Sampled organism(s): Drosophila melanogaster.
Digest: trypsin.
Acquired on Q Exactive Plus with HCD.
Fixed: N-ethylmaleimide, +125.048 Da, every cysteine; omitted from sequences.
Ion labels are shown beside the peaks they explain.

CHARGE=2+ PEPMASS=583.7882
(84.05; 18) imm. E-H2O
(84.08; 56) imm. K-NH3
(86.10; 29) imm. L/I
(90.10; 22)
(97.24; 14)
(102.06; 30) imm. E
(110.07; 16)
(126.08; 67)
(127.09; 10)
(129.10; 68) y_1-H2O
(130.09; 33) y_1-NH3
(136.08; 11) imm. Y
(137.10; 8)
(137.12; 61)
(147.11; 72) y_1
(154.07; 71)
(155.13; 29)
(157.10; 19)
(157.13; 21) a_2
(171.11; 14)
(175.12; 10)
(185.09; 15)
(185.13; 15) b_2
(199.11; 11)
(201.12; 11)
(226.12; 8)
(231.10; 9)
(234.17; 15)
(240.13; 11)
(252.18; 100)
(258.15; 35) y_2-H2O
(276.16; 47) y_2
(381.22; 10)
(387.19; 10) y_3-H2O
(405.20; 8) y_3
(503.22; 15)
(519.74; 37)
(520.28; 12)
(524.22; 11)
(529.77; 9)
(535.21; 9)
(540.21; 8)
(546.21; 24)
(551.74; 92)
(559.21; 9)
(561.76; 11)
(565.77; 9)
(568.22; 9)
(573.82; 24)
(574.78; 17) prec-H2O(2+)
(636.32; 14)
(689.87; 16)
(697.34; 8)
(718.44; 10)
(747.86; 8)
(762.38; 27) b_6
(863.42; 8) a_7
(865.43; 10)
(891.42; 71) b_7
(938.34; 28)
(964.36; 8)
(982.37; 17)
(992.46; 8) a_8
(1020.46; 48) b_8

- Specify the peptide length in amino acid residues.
  9 residues long.

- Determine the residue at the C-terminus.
  Lysine, symbol K.

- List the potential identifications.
  ALREYEQ[+0.9840]EK
Posterior probability: 0.98